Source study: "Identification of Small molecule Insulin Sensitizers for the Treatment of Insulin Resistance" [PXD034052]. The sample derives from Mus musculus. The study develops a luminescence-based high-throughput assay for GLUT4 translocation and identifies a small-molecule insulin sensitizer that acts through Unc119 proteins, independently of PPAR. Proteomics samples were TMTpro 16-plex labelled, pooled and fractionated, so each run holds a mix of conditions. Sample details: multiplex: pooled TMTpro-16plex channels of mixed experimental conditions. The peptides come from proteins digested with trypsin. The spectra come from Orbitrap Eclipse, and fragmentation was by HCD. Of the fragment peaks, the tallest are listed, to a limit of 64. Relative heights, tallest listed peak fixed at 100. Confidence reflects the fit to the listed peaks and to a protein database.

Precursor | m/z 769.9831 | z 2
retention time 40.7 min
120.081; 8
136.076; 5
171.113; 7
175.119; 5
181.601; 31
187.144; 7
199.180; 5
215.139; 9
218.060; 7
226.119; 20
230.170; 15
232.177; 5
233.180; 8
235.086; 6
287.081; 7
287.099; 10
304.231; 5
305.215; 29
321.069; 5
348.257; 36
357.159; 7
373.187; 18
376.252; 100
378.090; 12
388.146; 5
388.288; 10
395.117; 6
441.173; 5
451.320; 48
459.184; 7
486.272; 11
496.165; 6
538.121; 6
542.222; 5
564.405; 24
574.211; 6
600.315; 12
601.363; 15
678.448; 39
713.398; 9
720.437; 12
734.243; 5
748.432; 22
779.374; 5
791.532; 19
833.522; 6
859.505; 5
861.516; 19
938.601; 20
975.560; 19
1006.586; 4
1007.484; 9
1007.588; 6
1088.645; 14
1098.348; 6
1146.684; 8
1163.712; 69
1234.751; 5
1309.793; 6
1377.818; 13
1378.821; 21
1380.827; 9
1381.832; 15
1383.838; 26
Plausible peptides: {"[+304.2071]-APQFINLK[+304.2071]": "99%"}
Modified residues: a TMTpro tag on the N-terminus and a TMTpro tag on K8; Theoretical neutral mass: 1537.9477 Da; Explained intensity: 62%; Backbone bonds with an ion: 6 of 7; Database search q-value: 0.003; Measured neutral mass: 1537.952 Da
Peaks accounted for:
451.320: y1
564.405: y2
678.448: y3
791.532: y4
938.601: y5
1163.712: y7
376.252: b1
601.363: b3
748.432: b4
861.516: b5
975.560: b6
1088.645: b7
1146.684: y7-NH3
348.257: a1
720.437: a4
833.522: a5
226.119: int. PQ
373.187: int. PQF
486.272: int. PQFI
600.315: int. PQFIN
713.398: int. PQFINL
120.081: imm F
305.215: intact tag